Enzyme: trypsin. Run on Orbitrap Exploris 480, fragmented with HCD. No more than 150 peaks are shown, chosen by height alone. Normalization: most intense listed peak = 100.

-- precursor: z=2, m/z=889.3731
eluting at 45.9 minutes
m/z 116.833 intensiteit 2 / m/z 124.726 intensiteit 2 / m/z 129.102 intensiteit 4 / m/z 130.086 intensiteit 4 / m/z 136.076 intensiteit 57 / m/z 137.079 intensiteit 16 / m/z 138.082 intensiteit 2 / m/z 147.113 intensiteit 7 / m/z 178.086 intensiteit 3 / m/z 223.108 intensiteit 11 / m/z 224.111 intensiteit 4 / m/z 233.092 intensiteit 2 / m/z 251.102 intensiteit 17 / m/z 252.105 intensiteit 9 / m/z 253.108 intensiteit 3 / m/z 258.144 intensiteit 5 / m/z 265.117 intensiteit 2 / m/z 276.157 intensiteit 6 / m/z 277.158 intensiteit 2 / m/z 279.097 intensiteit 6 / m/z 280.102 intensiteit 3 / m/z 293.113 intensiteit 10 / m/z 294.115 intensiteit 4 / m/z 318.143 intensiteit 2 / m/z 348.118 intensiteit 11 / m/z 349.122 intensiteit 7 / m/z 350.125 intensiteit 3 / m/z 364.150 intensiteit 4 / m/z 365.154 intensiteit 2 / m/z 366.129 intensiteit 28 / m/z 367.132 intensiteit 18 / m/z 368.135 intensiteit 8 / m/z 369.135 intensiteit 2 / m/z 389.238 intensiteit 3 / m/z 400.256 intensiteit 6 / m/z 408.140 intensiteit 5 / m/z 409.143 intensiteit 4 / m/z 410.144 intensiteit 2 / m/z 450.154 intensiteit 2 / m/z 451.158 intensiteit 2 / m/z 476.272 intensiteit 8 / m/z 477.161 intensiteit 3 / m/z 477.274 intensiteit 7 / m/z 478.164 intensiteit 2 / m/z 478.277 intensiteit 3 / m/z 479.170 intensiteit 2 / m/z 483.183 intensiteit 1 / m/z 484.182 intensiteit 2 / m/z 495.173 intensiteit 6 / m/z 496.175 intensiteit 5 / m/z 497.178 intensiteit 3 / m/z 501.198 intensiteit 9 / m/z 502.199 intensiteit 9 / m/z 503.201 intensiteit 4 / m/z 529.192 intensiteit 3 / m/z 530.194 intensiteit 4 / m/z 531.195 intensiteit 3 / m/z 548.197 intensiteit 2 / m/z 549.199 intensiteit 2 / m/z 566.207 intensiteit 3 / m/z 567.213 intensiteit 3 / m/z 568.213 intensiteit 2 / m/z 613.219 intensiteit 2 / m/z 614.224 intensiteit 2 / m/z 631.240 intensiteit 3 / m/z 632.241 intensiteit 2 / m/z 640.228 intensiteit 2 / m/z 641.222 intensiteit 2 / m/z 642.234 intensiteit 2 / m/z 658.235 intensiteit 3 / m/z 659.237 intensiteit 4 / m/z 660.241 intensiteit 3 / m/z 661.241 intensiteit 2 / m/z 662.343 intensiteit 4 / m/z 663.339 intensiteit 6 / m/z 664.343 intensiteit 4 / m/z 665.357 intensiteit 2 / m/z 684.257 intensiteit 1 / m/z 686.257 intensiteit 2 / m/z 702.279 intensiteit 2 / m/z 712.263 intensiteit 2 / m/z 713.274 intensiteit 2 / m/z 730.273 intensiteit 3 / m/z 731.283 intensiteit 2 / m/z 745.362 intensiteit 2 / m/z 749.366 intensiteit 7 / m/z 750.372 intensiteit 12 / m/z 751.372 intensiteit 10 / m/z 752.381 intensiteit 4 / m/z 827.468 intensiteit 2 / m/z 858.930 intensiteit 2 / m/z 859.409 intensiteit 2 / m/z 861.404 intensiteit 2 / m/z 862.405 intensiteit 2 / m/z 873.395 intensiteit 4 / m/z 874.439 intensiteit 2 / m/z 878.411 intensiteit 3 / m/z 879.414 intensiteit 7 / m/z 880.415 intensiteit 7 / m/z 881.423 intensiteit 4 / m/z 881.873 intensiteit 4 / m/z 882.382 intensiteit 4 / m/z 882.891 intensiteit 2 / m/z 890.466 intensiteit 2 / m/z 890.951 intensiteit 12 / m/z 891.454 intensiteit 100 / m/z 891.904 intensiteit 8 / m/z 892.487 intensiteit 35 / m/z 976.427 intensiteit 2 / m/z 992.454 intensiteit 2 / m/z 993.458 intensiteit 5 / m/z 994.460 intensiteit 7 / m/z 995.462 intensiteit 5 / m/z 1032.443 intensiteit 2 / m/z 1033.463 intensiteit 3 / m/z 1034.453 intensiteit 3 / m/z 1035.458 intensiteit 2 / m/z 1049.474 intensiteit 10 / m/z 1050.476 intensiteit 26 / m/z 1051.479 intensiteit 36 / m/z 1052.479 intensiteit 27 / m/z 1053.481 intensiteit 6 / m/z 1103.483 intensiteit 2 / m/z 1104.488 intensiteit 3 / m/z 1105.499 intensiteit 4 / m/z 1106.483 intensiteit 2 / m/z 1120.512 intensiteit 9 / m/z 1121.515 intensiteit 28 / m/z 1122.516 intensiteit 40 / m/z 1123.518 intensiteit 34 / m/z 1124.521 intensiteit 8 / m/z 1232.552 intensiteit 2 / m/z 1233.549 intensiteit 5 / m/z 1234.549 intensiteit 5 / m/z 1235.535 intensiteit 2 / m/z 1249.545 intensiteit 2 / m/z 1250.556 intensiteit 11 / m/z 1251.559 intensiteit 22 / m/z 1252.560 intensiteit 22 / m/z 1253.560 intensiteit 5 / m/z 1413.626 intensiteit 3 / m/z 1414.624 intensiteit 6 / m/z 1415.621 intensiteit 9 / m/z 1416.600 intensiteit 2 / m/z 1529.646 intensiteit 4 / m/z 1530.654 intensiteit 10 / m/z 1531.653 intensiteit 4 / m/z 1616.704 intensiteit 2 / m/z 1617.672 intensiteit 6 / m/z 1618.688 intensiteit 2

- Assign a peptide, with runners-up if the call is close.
  YSDYEAGNESGESLEK [very strong, 99%]

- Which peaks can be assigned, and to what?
  y(1)-H2O = 129.10 | y(1)-NH3 = 130.09 | imm. Y = 136.08 | imm. Y M+1 = 137.08 | imm. Y M+2 = 138.08 | y(1) = 147.11 | a(2) = 223.11 | a(2) M+1 = 224.11 | b(2)-H2O = 233.09 | b(2) = 251.10 | y(2)-H2O = 258.14 | y(2) = 276.16 | y(2) M+1 = 277.16 | b(3)-H2O = 348.12 | YEA internal = 364.15 | b(3) = 366.13 | y(3) = 389.24 | DYE internal = 408.14 | y(4) = 476.27 | SDYE internal = 495.17 | a(4) = 501.20 | b(4) = 529.19 | b(5)-H2O = 640.23 | b(5) = 658.24 | y(7) = 749.37 | y(8) = 878.41 | y(9) = 992.45 | y(10)-NH3 = 1032.44 | y(10) = 1049.47 | y(11)-NH3 = 1103.48 | y(11) = 1120.51 | y(12) = 1249.55

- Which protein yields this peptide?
  SusD family protein (BILFYP9_02510, A0A6N2VJM3, Bacteroides intestinalis), residues 390 to 405; the same sequence is also encoded elsewhere (other genes: 3).

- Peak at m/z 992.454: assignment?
  For m/z 992.454, the assignment is y(9): the last 9 residues (NESGESLEK), charge 1+.

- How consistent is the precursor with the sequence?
  We calculate m/z 889.3736, so the error is -0.5 ppm.

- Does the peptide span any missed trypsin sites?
  None.